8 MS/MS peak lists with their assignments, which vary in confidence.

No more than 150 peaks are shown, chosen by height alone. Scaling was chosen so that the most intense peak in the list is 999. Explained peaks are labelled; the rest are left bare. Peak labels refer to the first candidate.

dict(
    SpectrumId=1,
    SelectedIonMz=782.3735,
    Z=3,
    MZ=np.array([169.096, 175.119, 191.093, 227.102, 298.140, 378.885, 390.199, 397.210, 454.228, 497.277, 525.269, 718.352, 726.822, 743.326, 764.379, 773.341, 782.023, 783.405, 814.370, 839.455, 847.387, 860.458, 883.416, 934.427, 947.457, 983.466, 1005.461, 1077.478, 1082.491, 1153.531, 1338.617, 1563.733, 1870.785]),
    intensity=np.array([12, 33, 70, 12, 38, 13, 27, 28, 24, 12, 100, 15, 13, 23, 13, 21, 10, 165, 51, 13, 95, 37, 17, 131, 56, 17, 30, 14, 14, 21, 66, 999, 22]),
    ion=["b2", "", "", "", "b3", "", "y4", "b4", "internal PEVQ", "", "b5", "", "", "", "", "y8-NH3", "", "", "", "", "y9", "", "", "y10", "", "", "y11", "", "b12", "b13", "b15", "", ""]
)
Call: APEVQPSTGTGGANAASGGSQQAGDK picked at isotope +2 (90%)
Intensity explained: 27%; Cleavages seen: 10 of 25; Protein: Thermophilic serine proteinase (SRIMR7_10645, A0ABY3Z292); Organism: Streptomyces rimosus

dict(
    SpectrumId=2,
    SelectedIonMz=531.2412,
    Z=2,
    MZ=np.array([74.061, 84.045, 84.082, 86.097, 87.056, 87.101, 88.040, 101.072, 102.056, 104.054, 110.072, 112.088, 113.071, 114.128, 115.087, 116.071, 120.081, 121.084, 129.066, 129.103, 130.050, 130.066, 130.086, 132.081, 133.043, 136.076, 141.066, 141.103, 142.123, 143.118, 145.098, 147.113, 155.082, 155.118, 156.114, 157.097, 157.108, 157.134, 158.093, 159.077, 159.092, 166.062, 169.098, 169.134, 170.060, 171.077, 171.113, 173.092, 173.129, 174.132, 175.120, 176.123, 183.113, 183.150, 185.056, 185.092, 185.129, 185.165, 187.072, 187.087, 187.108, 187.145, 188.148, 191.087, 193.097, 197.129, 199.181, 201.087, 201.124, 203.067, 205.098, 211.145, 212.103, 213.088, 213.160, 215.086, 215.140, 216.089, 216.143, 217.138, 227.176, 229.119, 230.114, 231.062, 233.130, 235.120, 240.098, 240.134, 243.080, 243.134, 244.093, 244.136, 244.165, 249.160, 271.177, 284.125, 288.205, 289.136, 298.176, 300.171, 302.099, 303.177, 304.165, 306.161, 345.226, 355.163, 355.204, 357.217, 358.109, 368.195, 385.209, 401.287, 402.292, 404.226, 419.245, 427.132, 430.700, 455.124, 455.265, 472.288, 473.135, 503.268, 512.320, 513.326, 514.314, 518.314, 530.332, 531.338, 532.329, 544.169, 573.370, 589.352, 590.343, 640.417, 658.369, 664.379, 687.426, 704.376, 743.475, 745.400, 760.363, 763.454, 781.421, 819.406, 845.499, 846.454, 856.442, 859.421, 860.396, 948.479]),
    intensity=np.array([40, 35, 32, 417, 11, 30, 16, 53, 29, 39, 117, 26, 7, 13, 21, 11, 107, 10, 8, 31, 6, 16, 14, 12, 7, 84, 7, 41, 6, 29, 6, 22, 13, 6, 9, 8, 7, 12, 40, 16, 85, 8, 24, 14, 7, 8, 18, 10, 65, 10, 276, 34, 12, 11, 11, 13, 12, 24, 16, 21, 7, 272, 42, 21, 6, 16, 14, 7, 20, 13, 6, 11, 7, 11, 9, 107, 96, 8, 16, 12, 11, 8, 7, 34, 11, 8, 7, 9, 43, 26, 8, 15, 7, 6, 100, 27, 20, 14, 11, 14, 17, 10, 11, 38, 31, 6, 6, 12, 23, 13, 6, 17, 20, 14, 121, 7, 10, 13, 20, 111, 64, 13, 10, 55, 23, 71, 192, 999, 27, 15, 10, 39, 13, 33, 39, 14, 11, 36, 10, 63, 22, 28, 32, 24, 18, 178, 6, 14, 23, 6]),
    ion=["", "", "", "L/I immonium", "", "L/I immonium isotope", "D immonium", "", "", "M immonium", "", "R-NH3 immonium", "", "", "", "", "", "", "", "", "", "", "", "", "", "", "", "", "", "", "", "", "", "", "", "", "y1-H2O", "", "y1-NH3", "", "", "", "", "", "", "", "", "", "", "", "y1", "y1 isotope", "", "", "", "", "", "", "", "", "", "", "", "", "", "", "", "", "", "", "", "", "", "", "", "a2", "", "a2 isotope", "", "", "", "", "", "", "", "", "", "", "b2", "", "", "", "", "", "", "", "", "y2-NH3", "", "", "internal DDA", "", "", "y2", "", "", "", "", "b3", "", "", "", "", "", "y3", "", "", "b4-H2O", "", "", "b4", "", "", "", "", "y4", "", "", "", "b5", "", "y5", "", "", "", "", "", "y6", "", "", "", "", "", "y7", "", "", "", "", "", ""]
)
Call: C(pyrocam)VDDAVIMR (75%)

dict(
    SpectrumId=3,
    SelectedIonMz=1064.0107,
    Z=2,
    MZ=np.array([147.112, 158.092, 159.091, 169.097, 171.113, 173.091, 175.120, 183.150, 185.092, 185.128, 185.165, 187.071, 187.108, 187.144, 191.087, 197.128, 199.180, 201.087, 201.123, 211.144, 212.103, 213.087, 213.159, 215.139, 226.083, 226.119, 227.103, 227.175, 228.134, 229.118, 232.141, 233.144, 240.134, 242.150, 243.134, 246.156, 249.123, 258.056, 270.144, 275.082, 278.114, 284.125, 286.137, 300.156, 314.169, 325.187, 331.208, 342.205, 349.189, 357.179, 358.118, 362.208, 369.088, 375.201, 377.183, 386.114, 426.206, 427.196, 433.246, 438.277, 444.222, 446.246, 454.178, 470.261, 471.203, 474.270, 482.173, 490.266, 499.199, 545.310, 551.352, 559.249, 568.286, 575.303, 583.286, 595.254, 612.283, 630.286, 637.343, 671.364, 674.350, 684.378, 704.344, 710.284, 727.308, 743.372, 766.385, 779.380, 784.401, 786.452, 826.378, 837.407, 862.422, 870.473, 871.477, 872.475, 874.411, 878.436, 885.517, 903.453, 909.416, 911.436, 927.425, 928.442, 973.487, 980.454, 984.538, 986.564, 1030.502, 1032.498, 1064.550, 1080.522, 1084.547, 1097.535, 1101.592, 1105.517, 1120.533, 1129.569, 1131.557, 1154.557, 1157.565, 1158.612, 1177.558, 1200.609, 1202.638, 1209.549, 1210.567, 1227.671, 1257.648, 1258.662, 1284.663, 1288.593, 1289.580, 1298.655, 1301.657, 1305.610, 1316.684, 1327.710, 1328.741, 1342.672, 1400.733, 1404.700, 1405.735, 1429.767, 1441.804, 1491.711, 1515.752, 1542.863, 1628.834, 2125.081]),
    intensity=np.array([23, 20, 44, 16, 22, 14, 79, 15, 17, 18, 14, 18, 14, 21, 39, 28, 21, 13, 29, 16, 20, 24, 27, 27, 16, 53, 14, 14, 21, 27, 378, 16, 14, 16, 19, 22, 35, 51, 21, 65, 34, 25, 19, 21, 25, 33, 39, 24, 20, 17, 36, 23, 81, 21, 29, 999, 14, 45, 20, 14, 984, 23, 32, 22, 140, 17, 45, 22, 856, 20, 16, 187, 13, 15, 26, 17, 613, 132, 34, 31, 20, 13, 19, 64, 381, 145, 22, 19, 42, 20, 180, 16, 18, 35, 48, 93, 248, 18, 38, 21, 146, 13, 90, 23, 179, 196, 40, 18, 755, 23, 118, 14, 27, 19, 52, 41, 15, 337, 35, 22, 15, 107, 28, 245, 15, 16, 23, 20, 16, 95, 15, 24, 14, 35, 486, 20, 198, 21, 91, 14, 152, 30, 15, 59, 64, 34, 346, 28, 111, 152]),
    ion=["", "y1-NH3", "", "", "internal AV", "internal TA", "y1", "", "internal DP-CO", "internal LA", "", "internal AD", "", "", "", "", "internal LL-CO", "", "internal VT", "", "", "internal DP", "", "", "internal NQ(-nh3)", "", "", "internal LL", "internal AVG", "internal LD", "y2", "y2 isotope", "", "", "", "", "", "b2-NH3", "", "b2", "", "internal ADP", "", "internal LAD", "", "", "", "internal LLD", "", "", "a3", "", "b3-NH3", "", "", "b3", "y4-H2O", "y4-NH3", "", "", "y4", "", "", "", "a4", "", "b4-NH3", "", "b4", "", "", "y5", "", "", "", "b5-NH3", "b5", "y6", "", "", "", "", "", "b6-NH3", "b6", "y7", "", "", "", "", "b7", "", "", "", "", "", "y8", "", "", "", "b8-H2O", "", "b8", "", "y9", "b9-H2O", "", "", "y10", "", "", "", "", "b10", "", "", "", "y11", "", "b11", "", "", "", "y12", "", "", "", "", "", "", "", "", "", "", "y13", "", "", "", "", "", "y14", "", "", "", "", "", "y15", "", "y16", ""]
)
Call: C(cam)NQ(-nh3)LLDVTAVGVMLADPDGR (70%) / C(cam)N(-nh3)QLLDVTAVGVMLADPDGR (5%)
The fragments leave the site open.

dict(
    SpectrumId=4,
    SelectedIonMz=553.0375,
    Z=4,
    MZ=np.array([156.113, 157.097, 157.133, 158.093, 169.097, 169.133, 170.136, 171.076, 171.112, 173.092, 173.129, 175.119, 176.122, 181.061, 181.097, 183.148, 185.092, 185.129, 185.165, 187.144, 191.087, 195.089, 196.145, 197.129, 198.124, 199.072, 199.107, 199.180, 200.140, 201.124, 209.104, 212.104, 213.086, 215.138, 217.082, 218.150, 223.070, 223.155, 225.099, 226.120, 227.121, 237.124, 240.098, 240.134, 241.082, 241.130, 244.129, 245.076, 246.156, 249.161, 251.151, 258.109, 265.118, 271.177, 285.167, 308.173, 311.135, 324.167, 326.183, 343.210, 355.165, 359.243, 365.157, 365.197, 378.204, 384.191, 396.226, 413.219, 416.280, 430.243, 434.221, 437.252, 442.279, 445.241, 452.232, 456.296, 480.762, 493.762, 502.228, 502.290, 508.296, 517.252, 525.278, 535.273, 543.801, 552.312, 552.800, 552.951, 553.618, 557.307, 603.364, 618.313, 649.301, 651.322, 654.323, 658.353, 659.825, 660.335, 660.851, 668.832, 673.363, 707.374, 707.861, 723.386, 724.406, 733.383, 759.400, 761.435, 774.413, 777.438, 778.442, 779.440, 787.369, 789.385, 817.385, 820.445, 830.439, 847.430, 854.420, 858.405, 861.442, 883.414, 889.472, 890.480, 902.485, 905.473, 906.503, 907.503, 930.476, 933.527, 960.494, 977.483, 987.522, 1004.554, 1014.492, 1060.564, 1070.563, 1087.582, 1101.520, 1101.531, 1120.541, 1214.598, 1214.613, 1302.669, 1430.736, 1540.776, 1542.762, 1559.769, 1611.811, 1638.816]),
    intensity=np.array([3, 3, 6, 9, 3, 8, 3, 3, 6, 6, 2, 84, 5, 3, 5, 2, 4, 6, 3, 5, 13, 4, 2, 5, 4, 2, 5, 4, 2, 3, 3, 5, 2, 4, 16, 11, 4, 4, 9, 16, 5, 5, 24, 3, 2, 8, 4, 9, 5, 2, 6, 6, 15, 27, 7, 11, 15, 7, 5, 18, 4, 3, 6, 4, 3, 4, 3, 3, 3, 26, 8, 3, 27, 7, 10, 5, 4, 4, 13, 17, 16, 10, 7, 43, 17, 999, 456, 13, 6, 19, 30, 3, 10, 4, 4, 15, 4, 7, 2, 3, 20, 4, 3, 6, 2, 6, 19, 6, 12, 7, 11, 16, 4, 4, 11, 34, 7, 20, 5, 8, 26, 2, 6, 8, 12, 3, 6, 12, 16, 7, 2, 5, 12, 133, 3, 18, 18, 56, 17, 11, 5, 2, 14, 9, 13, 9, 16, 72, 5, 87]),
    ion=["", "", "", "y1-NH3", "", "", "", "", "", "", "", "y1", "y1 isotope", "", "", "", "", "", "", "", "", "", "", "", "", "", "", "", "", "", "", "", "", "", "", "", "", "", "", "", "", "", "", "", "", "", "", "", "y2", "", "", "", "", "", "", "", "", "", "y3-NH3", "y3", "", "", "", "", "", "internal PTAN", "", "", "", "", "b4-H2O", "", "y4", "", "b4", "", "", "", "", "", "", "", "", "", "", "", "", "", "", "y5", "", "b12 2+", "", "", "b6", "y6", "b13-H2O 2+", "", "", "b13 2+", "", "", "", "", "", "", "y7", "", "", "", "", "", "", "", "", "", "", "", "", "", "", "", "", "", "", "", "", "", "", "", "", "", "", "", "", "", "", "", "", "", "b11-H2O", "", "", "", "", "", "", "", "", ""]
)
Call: ADKHTTPTANTPTITTDVPAR picked at isotope +1 (90%)
Intensity explained: 8%; Cleavages seen: 11 of 20; Protein: Major myo-inositol transporter IolT (iolT1, A0ABY3Z3J1); Organism: Streptomyces rimosus

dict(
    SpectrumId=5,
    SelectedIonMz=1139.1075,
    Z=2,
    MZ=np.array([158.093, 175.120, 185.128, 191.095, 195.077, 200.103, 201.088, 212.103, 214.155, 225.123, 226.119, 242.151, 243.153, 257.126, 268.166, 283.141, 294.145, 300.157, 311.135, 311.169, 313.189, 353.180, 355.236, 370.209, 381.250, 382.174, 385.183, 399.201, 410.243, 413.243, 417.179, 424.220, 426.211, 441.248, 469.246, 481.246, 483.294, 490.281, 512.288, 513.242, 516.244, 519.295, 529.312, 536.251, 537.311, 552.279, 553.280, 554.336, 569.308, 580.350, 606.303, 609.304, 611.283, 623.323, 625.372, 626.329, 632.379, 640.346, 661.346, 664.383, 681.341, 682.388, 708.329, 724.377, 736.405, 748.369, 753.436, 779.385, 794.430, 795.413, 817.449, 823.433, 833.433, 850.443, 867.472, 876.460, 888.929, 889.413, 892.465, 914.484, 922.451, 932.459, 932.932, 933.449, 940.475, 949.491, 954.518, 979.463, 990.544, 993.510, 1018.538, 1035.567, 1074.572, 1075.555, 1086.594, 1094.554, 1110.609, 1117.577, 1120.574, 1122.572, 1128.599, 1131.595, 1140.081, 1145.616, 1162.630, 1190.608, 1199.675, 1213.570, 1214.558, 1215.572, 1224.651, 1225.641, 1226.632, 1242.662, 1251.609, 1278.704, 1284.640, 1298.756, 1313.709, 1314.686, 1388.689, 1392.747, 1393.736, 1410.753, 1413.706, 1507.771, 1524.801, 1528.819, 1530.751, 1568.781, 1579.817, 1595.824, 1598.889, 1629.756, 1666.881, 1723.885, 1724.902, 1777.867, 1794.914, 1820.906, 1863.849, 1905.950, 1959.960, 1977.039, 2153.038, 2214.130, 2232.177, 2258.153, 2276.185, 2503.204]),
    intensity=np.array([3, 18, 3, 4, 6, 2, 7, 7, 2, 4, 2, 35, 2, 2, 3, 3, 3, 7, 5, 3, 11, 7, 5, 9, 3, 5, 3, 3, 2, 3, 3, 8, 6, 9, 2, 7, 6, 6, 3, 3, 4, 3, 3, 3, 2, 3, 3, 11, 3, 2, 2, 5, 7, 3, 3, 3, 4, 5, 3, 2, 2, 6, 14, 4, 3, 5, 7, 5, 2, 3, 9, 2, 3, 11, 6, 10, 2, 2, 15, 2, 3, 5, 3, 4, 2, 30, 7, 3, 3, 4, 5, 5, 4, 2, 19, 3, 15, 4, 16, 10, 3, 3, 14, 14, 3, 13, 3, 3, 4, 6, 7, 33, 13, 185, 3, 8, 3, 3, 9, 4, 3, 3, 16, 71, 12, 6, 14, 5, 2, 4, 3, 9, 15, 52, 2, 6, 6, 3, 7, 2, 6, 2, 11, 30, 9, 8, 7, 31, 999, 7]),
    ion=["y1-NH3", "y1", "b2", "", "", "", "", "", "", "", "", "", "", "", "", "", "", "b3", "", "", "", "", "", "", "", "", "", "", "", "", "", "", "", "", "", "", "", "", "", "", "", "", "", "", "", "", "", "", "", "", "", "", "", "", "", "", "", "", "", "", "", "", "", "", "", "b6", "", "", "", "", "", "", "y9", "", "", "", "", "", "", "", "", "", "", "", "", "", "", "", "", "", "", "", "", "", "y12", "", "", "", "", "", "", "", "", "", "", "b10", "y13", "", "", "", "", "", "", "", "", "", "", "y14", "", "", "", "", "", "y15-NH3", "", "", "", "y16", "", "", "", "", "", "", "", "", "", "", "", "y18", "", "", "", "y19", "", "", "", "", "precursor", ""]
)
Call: LADRYETEVIPGVTSVSAAAAR picked at isotope +1 (60%)

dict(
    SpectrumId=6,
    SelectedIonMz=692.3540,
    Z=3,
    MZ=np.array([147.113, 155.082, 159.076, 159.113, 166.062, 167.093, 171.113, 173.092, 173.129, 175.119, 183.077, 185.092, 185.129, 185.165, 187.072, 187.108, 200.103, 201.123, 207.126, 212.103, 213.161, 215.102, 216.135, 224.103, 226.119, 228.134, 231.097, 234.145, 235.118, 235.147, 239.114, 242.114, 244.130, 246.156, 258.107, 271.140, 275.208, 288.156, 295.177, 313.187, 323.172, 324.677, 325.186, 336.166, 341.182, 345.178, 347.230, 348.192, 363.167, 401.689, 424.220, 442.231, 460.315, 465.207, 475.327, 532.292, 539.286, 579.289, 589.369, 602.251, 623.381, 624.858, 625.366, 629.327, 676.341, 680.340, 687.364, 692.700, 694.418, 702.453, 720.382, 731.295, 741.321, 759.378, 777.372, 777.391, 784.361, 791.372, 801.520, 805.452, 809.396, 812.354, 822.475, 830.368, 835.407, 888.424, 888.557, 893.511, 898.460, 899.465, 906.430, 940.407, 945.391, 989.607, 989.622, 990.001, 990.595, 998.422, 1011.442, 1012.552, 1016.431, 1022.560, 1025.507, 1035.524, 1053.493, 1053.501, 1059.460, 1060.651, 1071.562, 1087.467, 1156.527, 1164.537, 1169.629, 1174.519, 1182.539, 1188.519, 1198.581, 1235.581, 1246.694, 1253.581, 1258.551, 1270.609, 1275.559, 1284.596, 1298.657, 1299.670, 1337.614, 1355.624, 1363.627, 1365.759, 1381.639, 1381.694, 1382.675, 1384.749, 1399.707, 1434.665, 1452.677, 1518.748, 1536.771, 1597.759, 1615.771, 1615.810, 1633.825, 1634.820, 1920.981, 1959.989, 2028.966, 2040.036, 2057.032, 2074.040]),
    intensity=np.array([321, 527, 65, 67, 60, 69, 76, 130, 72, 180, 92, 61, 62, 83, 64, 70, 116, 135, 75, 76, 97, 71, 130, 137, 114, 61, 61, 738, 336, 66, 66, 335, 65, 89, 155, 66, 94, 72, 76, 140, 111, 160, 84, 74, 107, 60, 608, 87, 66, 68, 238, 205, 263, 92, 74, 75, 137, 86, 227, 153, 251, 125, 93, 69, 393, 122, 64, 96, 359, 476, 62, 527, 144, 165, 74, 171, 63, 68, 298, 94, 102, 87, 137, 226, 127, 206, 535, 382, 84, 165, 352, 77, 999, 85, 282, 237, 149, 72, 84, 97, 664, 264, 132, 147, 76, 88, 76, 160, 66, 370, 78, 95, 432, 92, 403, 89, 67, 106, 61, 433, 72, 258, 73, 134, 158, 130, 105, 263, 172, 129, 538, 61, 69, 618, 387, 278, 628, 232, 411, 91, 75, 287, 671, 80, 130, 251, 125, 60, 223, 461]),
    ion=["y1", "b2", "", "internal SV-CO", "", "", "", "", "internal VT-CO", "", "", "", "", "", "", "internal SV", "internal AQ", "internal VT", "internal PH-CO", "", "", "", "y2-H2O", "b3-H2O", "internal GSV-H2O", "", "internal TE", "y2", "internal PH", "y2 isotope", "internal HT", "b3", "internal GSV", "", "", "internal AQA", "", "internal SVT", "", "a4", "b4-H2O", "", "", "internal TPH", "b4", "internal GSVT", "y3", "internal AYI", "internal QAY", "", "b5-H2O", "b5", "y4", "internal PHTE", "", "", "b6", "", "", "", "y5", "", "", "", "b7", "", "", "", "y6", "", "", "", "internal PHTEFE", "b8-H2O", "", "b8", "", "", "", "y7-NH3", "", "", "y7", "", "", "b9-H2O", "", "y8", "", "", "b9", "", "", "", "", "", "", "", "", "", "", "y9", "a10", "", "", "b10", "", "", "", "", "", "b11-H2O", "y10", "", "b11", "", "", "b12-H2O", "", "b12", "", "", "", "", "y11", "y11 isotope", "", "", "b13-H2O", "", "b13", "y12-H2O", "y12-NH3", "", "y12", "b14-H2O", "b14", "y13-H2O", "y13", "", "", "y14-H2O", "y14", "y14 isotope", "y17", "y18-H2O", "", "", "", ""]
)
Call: PGSVTPHTEFEAQAYILSK (99%)
Intensity explained: 54%; Cleavages seen: 17 of 18; Protein: Elongation factor Tu (tuf2, A0ABY3Z539); Organism: Streptomyces rimosus

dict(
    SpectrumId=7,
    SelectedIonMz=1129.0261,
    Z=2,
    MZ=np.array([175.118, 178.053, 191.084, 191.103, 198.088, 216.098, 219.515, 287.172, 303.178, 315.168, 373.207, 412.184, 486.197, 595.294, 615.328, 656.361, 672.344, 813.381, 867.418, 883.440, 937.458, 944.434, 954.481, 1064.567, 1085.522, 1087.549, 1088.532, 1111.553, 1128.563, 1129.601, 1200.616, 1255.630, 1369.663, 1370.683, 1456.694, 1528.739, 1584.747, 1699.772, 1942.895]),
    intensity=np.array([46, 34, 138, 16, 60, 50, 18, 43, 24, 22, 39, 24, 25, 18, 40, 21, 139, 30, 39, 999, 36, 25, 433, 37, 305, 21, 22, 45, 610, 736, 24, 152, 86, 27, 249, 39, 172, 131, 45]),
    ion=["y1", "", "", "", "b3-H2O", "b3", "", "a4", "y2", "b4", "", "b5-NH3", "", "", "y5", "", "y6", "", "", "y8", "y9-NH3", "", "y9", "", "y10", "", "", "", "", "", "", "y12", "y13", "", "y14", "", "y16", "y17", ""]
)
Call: GSAVNQDGASNGLMAPNGPSQQR picked at isotope +1 (95%)
Intensity explained: 60%; Cleavages seen: 14 of 22; Protein: Phenolphthiocerol synthesis polyketide synthase type I Pks15/1 (SRIMR7_01755, A0ABY3YSW9); Organism: Streptomyces rimosus

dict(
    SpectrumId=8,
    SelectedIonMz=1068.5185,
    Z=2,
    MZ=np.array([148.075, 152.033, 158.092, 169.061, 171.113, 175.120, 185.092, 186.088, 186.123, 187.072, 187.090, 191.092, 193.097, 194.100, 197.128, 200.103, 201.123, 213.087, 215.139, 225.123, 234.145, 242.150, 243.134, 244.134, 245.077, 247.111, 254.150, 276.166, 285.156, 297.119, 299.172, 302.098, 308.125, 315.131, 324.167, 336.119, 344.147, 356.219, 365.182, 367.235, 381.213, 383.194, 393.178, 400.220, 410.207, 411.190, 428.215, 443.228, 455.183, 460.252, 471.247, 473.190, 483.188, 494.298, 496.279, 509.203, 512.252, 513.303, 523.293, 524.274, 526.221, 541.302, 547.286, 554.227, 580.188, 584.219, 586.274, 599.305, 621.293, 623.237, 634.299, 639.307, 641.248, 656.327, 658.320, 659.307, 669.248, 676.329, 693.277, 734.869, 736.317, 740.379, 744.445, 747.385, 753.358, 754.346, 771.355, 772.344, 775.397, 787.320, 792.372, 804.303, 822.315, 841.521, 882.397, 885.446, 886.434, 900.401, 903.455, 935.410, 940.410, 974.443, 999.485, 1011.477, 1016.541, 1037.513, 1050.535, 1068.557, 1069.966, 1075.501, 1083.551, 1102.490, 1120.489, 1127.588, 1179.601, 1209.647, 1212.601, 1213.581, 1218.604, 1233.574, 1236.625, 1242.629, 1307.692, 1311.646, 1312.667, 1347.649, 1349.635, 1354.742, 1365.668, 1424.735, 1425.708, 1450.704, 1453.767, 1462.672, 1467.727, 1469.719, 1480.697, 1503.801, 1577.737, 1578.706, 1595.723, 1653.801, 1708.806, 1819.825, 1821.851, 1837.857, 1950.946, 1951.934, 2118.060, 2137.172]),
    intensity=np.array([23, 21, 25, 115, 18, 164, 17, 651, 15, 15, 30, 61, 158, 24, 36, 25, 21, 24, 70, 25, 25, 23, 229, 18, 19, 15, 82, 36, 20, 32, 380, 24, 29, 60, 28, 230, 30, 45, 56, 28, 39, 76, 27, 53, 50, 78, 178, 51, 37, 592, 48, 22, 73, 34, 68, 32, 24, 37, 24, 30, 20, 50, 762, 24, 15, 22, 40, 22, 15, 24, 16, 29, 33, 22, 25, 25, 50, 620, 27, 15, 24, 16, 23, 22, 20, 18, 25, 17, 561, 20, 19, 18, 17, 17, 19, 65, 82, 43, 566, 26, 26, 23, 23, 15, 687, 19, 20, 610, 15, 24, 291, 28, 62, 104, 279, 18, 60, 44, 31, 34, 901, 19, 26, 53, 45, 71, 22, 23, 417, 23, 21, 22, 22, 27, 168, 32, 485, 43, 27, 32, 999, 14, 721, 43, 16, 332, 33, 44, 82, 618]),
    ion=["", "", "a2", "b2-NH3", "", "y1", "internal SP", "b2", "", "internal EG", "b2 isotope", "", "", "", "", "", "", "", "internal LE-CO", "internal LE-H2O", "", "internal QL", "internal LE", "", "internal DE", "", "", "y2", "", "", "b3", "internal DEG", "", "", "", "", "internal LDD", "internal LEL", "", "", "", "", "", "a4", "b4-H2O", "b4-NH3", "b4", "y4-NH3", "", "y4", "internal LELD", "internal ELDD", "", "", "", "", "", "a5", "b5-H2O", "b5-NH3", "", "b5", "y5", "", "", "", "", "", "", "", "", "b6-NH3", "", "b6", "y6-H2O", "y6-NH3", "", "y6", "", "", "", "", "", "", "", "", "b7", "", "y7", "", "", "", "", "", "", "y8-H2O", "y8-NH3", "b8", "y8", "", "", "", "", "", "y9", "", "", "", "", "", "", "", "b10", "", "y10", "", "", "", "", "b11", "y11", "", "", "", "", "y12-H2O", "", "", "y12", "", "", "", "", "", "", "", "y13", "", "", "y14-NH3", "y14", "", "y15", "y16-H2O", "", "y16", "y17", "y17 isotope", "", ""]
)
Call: GQLELDDEGYLQVESPSTR (90%)
Intensity explained: 70%; Cleavages seen: 16 of 18; Protein: Thioredoxin reductase (trxB1, A0ABY3Z495); Organism: Streptomyces rimosus

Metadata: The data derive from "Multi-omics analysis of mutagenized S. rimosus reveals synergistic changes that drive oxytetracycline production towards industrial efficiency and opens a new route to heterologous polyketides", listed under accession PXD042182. The sample derives from Streptomyces rimosus subsp. rimosus. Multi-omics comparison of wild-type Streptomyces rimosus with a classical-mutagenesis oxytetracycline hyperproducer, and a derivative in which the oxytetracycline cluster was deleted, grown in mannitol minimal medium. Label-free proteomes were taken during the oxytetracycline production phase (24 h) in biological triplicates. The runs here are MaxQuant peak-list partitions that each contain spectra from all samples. Proteolysis: trypsin. Instrument used: Q Exactive HF. Peaks come from MaxQuant's processed lists, in which most multiply charged fragments are given as 1+.